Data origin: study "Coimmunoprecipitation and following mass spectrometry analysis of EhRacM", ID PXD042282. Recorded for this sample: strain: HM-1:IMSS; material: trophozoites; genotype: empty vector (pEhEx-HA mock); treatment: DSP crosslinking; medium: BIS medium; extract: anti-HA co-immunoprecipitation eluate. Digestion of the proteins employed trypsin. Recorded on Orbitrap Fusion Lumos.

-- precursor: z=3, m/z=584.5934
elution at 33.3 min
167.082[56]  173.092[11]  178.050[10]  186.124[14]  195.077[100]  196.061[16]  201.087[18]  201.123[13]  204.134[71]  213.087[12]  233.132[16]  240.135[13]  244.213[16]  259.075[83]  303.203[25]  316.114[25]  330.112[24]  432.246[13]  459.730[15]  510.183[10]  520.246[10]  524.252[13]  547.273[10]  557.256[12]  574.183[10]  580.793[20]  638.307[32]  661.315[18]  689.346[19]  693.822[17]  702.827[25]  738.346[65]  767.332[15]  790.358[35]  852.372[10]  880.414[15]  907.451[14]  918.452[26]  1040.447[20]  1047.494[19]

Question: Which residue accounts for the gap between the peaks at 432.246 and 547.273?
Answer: With a residue mass of 115.027, aspartate (D) matches the gap of 115.027.

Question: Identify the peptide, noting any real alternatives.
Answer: EM(ox)AEDLEKENDEVGK
Conf.: 99%
Alternatives: nothing close

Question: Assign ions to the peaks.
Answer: 259.075 -> b2-H2O; 204.134 -> y2; 738.346 -> y13++; 790.358 -> y7; 638.307 -> y11++; 918.452 -> y8; 303.203 -> y3; 702.827 -> y12++; 316.114 -> int. AED; 330.112 -> b3-H2O; 580.793 -> y10++; 1047.494 -> y9; 661.315 -> y6; 201.087 -> int. AE; 693.822 -> y12-H2O++; 459.730 -> y8++; 186.124 -> y2-H2O; 432.246 -> y4; 524.252 -> y9++; 213.087 -> b2-CH4SO; 173.092 -> int. AE-CO; 574.183 -> b5-H2O; 547.273 -> y5

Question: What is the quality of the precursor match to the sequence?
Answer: By calculation the m/z is 584.5929, which means an error of +0.9 ppm.

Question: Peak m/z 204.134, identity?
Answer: That peak, m/z 204.134, is y2: the last 2 residues (GK), charge 1+.

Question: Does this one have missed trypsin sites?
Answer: After K8; 1 in total.

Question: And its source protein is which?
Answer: Cortexillin, putative (EHI_104560, B1N341), residues 514 to 528; the same sequence is also encoded elsewhere (other genes: 1).